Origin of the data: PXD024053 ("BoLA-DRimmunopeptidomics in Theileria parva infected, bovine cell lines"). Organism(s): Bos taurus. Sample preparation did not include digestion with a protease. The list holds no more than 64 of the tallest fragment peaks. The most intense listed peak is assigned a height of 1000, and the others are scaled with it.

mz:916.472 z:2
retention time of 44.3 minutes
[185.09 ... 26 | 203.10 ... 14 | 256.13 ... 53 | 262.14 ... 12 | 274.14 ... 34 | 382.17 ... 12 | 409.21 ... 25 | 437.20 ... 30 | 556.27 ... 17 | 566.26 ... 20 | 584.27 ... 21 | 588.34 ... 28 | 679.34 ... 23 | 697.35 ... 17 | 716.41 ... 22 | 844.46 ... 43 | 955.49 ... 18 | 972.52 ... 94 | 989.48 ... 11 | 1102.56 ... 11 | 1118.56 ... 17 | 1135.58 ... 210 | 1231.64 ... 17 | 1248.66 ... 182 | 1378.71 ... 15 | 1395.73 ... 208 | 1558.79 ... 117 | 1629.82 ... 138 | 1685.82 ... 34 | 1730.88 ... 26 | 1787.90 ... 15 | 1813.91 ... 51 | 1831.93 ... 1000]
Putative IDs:
  TTAYFLYQQQGRLDK 99%
Modified residues: none; Monoisotopic mass: 1830.9264 Da; Share of listed intensity explained: 97%; Cleavages seen: 12 of 14; Order taken from the database: G11-L13
Fragment ions:
y2: 262.14
y5: 588.34
y6: 716.41
y7: 844.46
y8: 972.52
y9: 1135.58
y10: 1248.66
y11: 1395.73
y12: 1558.79
y13: 1629.82
y14: 1730.88
b2: 203.10
b3: 274.14
b4: 437.20
b5: 584.27
b6: 697.35
b14: 1685.82
y8-NH3: 955.49
y9-NH3: 1118.56
y10-NH3: 1231.64
y11-NH3: 1378.71
b2-H2O: 185.09
b3-H2O: 256.13
b5-H2O: 566.26
b6-H2O: 679.34
a4: 409.21
a5: 556.27
precursor: 1831.93
int(AYF): 382.17